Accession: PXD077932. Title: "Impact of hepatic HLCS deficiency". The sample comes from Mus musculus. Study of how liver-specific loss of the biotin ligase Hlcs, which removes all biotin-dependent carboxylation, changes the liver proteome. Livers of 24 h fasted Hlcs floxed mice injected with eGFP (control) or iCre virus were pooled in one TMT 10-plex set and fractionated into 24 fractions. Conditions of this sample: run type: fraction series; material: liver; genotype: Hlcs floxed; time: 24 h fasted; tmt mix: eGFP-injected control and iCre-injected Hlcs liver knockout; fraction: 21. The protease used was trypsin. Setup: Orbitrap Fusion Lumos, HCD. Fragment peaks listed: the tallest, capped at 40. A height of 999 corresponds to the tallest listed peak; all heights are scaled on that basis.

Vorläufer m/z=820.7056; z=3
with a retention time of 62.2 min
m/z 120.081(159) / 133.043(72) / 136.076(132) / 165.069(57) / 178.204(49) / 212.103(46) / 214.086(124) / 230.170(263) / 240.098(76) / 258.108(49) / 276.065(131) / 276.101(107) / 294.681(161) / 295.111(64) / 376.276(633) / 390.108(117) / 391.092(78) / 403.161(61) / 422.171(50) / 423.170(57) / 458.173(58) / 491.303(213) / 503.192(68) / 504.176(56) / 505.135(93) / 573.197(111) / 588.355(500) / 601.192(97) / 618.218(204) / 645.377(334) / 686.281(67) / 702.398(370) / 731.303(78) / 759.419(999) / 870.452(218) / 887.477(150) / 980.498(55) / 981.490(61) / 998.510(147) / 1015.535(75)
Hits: {"IDC(+57.02)DNLEQYFM(+15.99)QQGGGPDK(+229.16)": "99%"}
Molecular formula: C101[13C]4H159N26[15N]O37S2; Error: +0.6 ppm; Backbone bonds with an ion: 11 of 18; Observed mass: 2459.095 Da; Stretches of unproven order: I1-D4, E7-M11
Peak assignments:
ion	m/z
y6	759.419
y1	376.276
y3	588.355
y5	702.398
y4	645.377
cleaved tag	230.170
y7-NH3	870.452
y2	491.303
b5	618.218
y3++	294.681
immonium F	120.081
y7	887.477
y8-NH3	998.510
immonium Y	136.076
int. DC(+57.02)	276.065
int. C(+57.02)DN	390.108
int. M(+15.99)Q	276.101
b5-NH3	601.192
int. DC(+57.02)DN	505.135
int. DC(+57.02)D	391.092
b6	731.303
int. EQ-H2O	240.098
y8	1015.535
immonium C(cam)	133.043
int. C(+57.02)DNL	503.192
int. FM(+15.99)	295.111
int. YFM(+15.99)	458.173
int. FM(+15.99)Q	423.170
b4	504.176
int. EQ	258.108
int. GGP	212.103